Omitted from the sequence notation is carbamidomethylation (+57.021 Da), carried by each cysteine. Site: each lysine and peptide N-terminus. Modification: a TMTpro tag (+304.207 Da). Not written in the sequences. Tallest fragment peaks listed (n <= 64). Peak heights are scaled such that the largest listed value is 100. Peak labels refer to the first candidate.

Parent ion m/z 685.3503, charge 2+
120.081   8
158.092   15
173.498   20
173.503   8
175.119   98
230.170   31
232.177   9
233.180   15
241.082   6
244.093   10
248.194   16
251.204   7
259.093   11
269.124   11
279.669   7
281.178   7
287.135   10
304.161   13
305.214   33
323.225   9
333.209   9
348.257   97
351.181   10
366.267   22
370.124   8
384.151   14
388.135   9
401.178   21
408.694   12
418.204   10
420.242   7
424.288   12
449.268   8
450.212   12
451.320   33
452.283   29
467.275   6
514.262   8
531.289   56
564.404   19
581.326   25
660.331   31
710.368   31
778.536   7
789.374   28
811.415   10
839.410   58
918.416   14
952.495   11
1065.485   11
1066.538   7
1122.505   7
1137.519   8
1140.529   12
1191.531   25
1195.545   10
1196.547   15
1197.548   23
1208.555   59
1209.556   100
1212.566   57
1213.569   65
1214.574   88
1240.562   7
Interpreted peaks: y1 175.119, y2 304.161, y3 418.204, y4 531.289, y5 660.331, y6 789.374, y7 918.416, b1 452.283, b2 581.326, b3 710.368, b4 839.410, b5 952.495, b6 1066.538, y1-NH3 158.092, y2-NH3 287.135, y3-NH3 401.178, y4-NH3 514.262, a1 424.288, a4 811.415, int. EEE-H2O 370.124, int. EEE 388.135, imm(F) 120.081, whole tag 305.214
Call: FEEELNER
Conf.: 99%
Modifications: only the fixed ones; Molecular formula: C53[13C]7H93N13[15N]2O21; Calculated mass: 1368.6846 Da; Mass error: +1.1 ppm; Bond coverage: 7 of 7; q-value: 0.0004; Protein match: Adenylate cyclase type 2 (Adcy2, P26769); Position in protein: 548-555; Precursor neutral mass: 1368.686 Da; Order not shown by the fragments: none

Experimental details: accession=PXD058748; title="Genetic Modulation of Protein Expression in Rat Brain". Sampled organism(s): Rattus norvegicus. Recorded for this sample: material: whole brain. Digestion protease: trypsin. Fragmentation was carried out by HCD, with Orbitrap Fusion as the instrument.